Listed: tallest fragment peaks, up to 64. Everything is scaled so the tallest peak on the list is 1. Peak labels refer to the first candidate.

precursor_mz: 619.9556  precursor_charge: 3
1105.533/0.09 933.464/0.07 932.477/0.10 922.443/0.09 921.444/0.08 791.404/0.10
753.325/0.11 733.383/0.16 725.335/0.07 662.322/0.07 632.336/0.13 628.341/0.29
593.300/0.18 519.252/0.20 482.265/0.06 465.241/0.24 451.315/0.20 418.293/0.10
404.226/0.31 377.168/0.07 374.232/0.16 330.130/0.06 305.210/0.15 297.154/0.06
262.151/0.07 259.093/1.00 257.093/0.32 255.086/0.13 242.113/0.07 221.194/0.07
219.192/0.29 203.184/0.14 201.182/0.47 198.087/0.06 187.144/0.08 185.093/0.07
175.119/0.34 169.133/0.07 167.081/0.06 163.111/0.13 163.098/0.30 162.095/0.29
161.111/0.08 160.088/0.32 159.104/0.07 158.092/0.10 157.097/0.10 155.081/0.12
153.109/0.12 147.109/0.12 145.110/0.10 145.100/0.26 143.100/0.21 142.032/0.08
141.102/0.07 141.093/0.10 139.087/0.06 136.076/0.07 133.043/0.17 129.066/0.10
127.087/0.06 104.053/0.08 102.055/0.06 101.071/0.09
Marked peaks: 175.119 = y1+, 404.226 = y4+, 465.241 = b1+, 519.252 = y5+, 593.300 = b2+, 133.043 = imm. C(cam), 733.383 = y7+, 305.210 = whole tag, 632.336 = y6+, 753.325 = b3+, 158.092 = y1-NH3+, 922.443 = y9+ M+1, 1105.533 = y11+, 101.071 = imm. Q, 921.444 = y9+, 104.053 = imm. M, 725.335 = a3+, 242.113 = int PSG
Top candidate: [+304.2054]-C[+57.0215]QC[+57.0215]PSGMTLDATGR
ID confidence: almost certain
PTMs: an iTRAQ 8-plex tag on the N-terminus, carbamidomethylation on C1 and carbamidomethylation on C3 | Chemical formula: C66[13C]7H124N23[15N]O26S3 | Mass error: -1.9 ppm | Explained intensity: 28% | Backbone bonds with an ion: 9 of 13 | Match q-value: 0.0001 | From protein: Fibrillin-1 (FBN1, P35555) | Taxon: Homo sapiens | Precursor neutral mass: 1856.845 Da | Residues the ladder does not order: P4-S5, G6-M7, A11-G13

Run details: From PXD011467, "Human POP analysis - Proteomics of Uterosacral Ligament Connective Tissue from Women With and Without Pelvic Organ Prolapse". In terms of species, the sample is from Homo sapiens. The study looks for proteins that differ in uterosacral ligament connective tissue between women with pelvic organ prolapse and control women. Tissue from four prolapse patients and four controls was labelled with iTRAQ, and the labelled samples were pooled and analysed together; candidates were checked by western blot. Sample conditions: material: uterosacral ligament connective tissue. Digestion protease: trypsin. Instrument | Q Exactive.